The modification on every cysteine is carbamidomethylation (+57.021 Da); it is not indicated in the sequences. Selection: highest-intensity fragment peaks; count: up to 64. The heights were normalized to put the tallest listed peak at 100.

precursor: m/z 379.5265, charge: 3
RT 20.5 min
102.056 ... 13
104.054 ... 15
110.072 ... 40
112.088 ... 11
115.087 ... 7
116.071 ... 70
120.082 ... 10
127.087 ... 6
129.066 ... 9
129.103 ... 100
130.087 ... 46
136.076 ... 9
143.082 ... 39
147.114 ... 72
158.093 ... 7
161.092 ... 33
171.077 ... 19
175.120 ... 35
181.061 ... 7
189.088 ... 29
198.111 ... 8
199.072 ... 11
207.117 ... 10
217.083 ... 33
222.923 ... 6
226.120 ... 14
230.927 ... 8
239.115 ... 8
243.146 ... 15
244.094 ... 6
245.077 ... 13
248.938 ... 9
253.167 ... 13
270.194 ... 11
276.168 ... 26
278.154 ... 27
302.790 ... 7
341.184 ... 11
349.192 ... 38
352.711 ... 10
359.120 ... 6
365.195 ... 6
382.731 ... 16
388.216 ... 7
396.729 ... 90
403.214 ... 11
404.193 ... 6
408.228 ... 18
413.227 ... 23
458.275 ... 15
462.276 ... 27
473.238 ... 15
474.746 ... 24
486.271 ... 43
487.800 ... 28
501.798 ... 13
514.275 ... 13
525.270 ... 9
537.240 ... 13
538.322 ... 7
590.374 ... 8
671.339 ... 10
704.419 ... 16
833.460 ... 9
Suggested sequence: STDENKIAMK (0.99)
Modified residues: none
Monoisotopic mass: 1135.5543 Da
Precursor error: +2.9 ppm
Explained intensity: 40%
Bonds covered: 9 of 9
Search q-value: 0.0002
Observed mass: 1135.558 Da
Residues whose order the peaks leave open: none
Peak labels: y1 147.114, y2 278.154, y3 349.192, y4 462.276, y5 590.374, y6 704.419, y6++ 352.711, y7 833.460, y8++ 474.746, y9++ 525.270, b2 189.088, y1-H2O 129.103, y1-NH3 130.087, y7-H2O++ 408.228, b2-H2O 171.077, a2 161.092, DEN internal 359.120, E immonium 102.056, M immonium 104.054

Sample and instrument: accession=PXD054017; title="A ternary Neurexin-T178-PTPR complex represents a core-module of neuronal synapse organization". Species in the dataset: Mus musculus and Rattus norvegicus. The digest was prepared with trypsin. Precursor fragmentation: HCD.